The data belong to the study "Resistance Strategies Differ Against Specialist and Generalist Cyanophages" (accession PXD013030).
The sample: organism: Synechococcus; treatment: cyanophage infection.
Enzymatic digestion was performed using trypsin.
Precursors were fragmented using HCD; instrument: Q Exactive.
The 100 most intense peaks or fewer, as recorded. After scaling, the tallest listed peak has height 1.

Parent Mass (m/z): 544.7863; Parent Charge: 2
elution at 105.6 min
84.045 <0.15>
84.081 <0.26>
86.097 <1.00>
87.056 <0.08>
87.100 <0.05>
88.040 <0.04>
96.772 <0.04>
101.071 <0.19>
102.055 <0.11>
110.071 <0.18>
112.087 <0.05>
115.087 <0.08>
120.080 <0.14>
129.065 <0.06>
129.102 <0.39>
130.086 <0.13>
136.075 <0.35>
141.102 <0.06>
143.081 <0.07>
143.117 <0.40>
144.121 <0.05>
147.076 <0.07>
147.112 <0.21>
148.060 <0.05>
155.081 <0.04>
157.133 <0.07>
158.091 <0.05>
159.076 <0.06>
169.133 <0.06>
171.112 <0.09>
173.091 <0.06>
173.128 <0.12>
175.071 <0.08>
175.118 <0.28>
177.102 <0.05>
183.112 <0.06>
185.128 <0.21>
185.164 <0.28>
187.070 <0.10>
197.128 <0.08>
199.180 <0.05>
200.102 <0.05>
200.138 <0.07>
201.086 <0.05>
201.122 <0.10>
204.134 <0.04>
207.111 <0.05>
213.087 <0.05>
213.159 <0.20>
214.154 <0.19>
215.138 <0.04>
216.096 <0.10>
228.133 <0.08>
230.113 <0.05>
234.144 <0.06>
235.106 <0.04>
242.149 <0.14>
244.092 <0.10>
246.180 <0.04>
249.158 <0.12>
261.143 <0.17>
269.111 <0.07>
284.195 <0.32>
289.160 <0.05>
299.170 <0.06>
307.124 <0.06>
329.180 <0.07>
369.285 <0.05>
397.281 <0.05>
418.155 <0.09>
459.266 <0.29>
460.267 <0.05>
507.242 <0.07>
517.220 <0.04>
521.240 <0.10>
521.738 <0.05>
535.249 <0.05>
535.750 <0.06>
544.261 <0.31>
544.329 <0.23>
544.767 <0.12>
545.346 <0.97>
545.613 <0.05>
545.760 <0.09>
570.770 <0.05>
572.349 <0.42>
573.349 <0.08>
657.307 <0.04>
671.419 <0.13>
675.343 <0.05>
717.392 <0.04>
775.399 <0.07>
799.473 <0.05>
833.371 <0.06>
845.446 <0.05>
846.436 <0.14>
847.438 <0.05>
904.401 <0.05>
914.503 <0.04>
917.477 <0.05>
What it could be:
- SSDQVLGLNR 99%
PTMs: none | Molecular formula: C44H77N15O17 | Precursor mass error: -3.8 ppm | Share of listed intensity explained: 29% | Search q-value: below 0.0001 | Order not fixed by the main ion series: G7-L8
Peak labels: 84.045 [Q-17 immonium] | 86.097 [L/I immonium] | 87.056 [N immonium] | 87.100 [L/I immonium isotope] | 88.040 [D immonium] | 101.071 [Q immonium] | 112.087 [R-17 immonium] | 147.076 [a2] | 158.091 [y1-17] | 175.071 [b2] | 175.118 [y1] | 284.195 [int(LGL)] | 289.160 [y2] | 418.155 [b4] | 459.266 [y4] | 460.267 [y4 isotope] | 517.220 [b5] | 572.349 [y5] | 573.349 [y5 isotope] | 671.419 [y6] | 799.473 [y7] | 914.503 [y8]